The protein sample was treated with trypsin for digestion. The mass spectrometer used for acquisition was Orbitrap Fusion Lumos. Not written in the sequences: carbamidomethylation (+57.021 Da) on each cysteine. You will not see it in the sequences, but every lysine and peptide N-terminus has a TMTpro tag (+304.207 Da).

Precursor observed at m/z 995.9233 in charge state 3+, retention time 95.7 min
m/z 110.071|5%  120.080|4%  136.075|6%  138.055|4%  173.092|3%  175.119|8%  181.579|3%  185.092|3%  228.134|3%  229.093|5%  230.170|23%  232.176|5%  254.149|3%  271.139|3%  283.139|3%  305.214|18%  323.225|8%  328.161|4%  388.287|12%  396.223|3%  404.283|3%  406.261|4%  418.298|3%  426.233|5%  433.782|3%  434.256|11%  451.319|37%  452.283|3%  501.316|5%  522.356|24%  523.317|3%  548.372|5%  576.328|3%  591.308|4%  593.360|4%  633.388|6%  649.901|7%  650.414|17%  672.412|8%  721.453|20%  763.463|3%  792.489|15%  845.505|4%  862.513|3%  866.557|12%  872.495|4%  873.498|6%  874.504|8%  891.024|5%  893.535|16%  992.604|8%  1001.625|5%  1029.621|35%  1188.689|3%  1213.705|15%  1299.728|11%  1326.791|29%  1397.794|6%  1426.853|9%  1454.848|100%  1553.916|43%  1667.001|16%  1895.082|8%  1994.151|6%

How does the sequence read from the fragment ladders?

From precursor m/z 995.9233 and charge 3+, the neutral mass comes to 2984.748 Da.

Stepping through the y ions from the C-terminus, beginning from water plus a proton (19.018):
y1 451.319: +432.301 = K(+304.21)
y2 522.356: +71.037 = A
y3 650.414: +128.058 = Q
y4 721.453: +71.039 = A
y5 792.489: +71.036 = A
y6 893.535: +101.046 = T
y7 992.604: +99.069 = V
MH+ exceeds the last y ion by 1993.15, corresponding to a gap, not read here

b series (read from the N-terminus; start 1.007, a proton):
b1 434.256: +433.249 = E with the terminal +304.21
b2 866.557: +432.301 = K(+304.21)
b3 1029.621: +163.064 = Y
b5 1213.705: +184.084 = a gap, perhaps P + S
b6 1326.791: +113.086 = L/I
b7 1454.848: +128.057 = Q
b8 1553.916: +99.068 = V
b9 1667.001: +113.085 = L/I
b? 1895.082: +228.081 = a gap, perhaps M + P, or N + N
b? 1994.151: +99.069 = V

That gives EKY[184.084 Da]LQVL[228.081 Da]VVTAAQAK; these steps do not settle the rest. L is written for L/I.

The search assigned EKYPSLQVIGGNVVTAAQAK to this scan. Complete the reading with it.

- PS: calculated 184.085, observed 184.084
- GGN: calculated 228.086, observed 228.081
Peptide mass: 2984.748 Da (calculated).

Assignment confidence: very high, 99%
Fragment assignments:
y1 451.319
y2 522.356
y3 650.414
y4 721.453
y5 792.489
y6 893.535
y7 992.604
b1 434.256
b2 866.557
b2(2+) 433.782
b3 1029.621
b5 1213.705
b6 1326.791
b7 1454.848
b8 1553.916
b9 1667.001
b10(2+) 862.513
b11(2+) 891.024
b12 1895.082
b13 1994.151
y3-NH3 633.388
y9-NH3 1188.689
a1 406.261
a3 1001.625
a7 1426.853
TA internal 173.092
PS internal 185.092
QV internal 228.134
GGN internal 229.093
GNV internal 271.139
GGNV internal 328.161
PSLQ internal 426.233
immonium Y 136.075
tag ion 305.214